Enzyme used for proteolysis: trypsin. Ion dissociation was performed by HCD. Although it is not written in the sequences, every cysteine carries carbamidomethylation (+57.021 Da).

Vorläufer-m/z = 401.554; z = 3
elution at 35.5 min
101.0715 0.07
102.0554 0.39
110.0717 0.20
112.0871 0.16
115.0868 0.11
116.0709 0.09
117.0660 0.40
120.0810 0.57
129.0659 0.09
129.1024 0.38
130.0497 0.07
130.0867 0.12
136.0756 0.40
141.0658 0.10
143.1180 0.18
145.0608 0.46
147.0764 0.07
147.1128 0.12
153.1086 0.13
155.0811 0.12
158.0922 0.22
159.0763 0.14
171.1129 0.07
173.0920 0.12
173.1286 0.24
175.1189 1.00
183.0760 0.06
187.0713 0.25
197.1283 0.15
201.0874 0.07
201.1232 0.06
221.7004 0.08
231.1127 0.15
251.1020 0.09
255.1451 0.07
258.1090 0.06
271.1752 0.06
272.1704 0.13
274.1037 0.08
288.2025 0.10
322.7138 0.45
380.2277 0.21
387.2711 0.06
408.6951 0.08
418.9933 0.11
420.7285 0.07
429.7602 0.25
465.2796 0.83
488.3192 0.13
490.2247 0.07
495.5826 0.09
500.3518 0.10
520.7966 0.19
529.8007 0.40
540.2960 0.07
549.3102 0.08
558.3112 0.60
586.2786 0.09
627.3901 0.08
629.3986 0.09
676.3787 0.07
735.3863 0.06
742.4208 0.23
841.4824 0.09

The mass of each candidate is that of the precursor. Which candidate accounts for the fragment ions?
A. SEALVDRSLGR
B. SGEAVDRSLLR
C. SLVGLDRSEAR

It is B, SGEAVDRSLLR. For the b and y ions, the match counts are 2 for A, 11 for B and 3 for C.

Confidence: near certain
What each peak is: {"175.1189": "y(1)", "288.2025": "y(2)", "488.3192": "y(4)", "322.7138": "y(5)(2+)", "380.2277": "y(6)(2+)", "429.7602": "y(7)(2+)", "465.2796": "y(8)(2+)", "529.8007": "y(9)(2+)", "558.3112": "y(10)(2+)", "145.0608": "b(2)", "274.1037": "b(3)", "158.0922": "y(1)-NH3", "271.1752": "y(2)-NH3", "627.3901": "y(5)-NH3", "742.4208": "y(6)-NH3", "841.4824": "y(7)-NH3", "520.7966": "y(9)-H2O(2+)", "549.3102": "y(10)-H2O(2+)", "117.0660": "a(2)", "143.1180": "int AV-CO", "159.0763": "int GE-CO", "171.1129": "int AV", "173.0920": "int EA-CO", "173.1286": "int SL-CO", "183.0760": "int EA-H2O", "187.0713": "int GE", "201.0874": "int EA", "201.1232": "int SL", "258.1090": "int GEA", "102.0554": "imm E", "112.0871": "imm R-NH3"}